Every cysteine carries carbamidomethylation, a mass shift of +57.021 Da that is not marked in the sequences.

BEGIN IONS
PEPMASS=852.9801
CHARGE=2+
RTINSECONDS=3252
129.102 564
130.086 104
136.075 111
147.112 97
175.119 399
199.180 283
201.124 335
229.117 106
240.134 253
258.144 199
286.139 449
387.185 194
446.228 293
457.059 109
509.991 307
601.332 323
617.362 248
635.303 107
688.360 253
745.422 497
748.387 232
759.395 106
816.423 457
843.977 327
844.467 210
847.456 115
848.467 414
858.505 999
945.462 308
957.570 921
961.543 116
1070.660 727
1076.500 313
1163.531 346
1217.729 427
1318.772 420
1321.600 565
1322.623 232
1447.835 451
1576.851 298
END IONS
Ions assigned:
- y1, 175.119
- y5, 617.362
- y6, 745.422
- y7, 858.505
- y8, 957.570
- y9, 1070.660
- y10, 1217.729
- y11, 1318.772
- y12, 1447.835
- y13, 1576.851
- b2, 258.144
- b3, 387.185
- b5, 635.303
- b6, 748.387
- b7, 847.456
- b2-H2O, 240.134
- prec-H2O^2, 843.977
- prec-NH3^2, 844.467
- int SL, 201.124
Peptide: KEETFLVLQSLLER
Confidence: almost certain
Mass error: -0.1 ppm
Bonds covered: 10 of 13
Order not fixed by the main ion series: S10-E13

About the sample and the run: Biological source: Homo sapiens. Peptide fragmentation: HCD.